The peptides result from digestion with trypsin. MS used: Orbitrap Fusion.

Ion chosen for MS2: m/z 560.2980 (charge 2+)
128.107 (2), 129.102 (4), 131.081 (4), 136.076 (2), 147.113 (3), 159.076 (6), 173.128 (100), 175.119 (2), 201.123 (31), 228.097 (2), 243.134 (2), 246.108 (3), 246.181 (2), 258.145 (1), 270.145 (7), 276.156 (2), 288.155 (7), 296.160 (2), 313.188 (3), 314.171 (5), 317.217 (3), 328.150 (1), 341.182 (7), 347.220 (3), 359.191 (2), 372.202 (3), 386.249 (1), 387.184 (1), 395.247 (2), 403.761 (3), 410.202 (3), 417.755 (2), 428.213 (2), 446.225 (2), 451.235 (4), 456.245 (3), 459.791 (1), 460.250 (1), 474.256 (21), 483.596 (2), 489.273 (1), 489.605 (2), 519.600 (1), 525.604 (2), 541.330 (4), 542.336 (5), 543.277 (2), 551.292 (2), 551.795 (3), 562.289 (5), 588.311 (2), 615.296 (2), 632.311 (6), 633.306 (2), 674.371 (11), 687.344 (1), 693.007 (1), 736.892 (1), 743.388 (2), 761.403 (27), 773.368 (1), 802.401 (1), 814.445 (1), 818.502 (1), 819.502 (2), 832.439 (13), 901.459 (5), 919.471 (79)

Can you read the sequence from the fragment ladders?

The precursor at m/z 560.2980 with charge 2+ has a neutral mass of 1118.581 Da.

Starting from water plus a proton (19.018), the y series reads from the C-terminus:
y1 147.113: +128.095 = K
y2 276.156: +129.043 = E
y4 474.256: +198.100 = a gap, perhaps P + T
y6 674.371: +200.115 = a gap, perhaps L/I + S, or T + V
y7 761.403: +87.032 = S
y8 832.439: +71.036 = A
y9 919.471: +87.032 = S
Intact peptide (MH+) less the final y ion: 200.12 = a gap, perhaps L/I + S, or T + V

b series, reading in from the N-terminus, initial value a proton (1.007):
b2 201.123: +200.116 = a gap, perhaps L/I + S, or T + V
b3 288.155: +87.032 = S
b4 359.191: +71.036 = A
b5 446.225: +87.034 = S
b? 743.388: +297.163 = an unassigned stretch
The whole peptide (MH+ - H2O) lies 358.19 above the last b ion, matching an unassigned stretch

Between the cleavages of b 743.388 and y 474.256, by the precursor mass: 97.05 = P
Between the cleavages of b 743.388 and y 276.156, by the precursor mass: 101.05 = T

Result: <gap 200.116>SAS<gap 200.115>PTEK, incomplete where a mass is shown.

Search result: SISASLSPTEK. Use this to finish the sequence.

Gap 200.116 -> SI (200.116)
Gap 200.115 -> LS (200.116)
Total: 1118.582 Da calculated, 1118.581 Da from the precursor.

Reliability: secure
Explained peaks:
147.113 y(1)
276.156 y(2)
474.256 y(4)
674.371 y(6)
761.403 y(7)
832.439 y(8)
919.471 y(9)
201.123 b(2)
288.155 b(3)
359.191 b(4)
446.225 b(5)
743.388 b(8)
129.102 y(1)-H2O
258.145 y(2)-H2O
456.245 y(4)-H2O
543.277 y(5)-H2O
372.202 y(7)-H2O++
901.459 y(9)-H2O
451.235 y(9)-H2O++
270.145 b(3)-H2O
341.182 b(4)-H2O
428.213 b(5)-H2O
173.128 a(2)
551.292 precursor-H2O++
131.081 int. SA-CO
159.076 int. SA
228.097 int. SAS-H2O
246.108 int. SAS
328.150 int. PTE
551.795 precursor-H2O++ iso1